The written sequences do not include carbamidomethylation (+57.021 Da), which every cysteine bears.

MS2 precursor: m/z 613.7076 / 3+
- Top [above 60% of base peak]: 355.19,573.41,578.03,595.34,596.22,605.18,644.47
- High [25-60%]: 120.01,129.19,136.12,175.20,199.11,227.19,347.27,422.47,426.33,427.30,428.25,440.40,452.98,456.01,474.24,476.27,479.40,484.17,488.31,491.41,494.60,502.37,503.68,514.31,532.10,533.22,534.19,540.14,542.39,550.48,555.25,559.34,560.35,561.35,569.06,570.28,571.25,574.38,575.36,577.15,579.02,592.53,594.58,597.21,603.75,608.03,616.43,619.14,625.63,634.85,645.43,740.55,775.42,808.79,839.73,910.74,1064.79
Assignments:
y6 502.37
y7 573.41
y8 644.47
y13^2+ 550.48
b10 910.74
b10^2+ 456.01
b11^2+ 491.41
y1-H2O 129.19
b8 or b17^2+ 740.55
p-H2O^3+ 608.03
Best candidate: KGILTGLGVAATLAAAAAAAK
Confidence: probable, 90%
Elemental formula: C82H147N23O24 | Monoisotopic mass: 1838.0989 Da | Mass error: +1.1 ppm | Matched intensity: 18% | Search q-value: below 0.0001 | Precursor neutral mass: 1838.101 Da | Residues the ladder does not order: K1-G8, V9-A10, T12-L13, A16-K21

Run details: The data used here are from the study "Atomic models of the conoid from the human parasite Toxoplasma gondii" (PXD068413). Sample organism: Toxoplasma gondii. Proteolytic enzyme: trypsin. The measurements were made on Orbitrap Eclipse. Low-resolution MS/MS; allow 0.5 m/z on fragment masses.